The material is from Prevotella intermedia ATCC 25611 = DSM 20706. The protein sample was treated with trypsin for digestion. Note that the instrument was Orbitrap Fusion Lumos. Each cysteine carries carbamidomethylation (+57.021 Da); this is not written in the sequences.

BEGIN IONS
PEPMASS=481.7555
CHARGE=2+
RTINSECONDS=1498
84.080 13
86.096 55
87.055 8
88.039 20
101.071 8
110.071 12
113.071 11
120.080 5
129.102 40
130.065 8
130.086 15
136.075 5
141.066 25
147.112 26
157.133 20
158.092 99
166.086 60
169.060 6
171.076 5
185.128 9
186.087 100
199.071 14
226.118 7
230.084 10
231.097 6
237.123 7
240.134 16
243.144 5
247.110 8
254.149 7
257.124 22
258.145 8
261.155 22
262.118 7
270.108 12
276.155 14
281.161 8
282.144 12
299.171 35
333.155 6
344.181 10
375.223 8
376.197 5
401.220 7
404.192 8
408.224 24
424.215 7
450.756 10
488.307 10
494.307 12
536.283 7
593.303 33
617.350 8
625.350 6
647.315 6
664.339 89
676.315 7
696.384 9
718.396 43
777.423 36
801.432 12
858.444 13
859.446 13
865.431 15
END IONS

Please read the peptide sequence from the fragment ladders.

Converting the precursor at m/z 481.7555 (2+) to neutral mass gives 961.496 Da.

y-ion ladder, read starting at the C-terminus, from H2O plus a proton (19.018):
y1 147.112: +128.094 = K
y2 261.155: +114.043 = N
y3 408.224: +147.069 = F
y4 536.283: +128.059 = Q
y5 593.303: +57.020 = G
y6 664.339: +71.036 = A
y7 777.423: +113.084 = L/I
Spacing between the final y ion and MH+: 185.08 = tentatively A + N, or G + Q, order unknown

b series (read from the N-terminus; start 1.007, a proton):
b2 186.087: +185.080 = tentatively A + N, or G + Q, order unknown
b3 299.171: +113.084 = L/I

Result: [gap 185.080]LAGQFNK, incomplete where a mass is shown. Each L may be isoleucine.

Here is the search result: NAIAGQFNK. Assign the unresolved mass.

Gap 185.080 -> NA (185.080)
Total: 961.498 Da calculated, 961.496 Da from the precursor.

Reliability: 99%
Labelled peaks:
  147.112 y1
  261.155 y2
  408.224 y3
  536.283 y4
  593.303 y5
  664.339 y6
  777.423 y7
  186.087 b2
  299.171 b3
  129.102 y1-H2O
  130.086 y1-NH3
  243.144 y2-H2O
  647.315 y6-NH3
  169.060 b2-NH3
  281.161 b3-H2O
  282.144 b3-NH3
  87.055 a1
  158.092 a2
  157.133 int(AI-CO)
  185.128 int(AI)
  257.124 int(AGQ)
  262.118 int(FN)
  333.155 int(GQF)
  404.192 int(AGQF)
  84.080 imm K-NH3
  86.096 imm L/I
  101.071 imm Q
  120.080 imm F
Further peaks fit a co-eluting peptide: VM(ox)TELVEK (2+, m/z 482.75): b2 247.110, y2 276.155, y3 375.223, y4 488.307, y5 617.350, y6 718.396, y7 865.431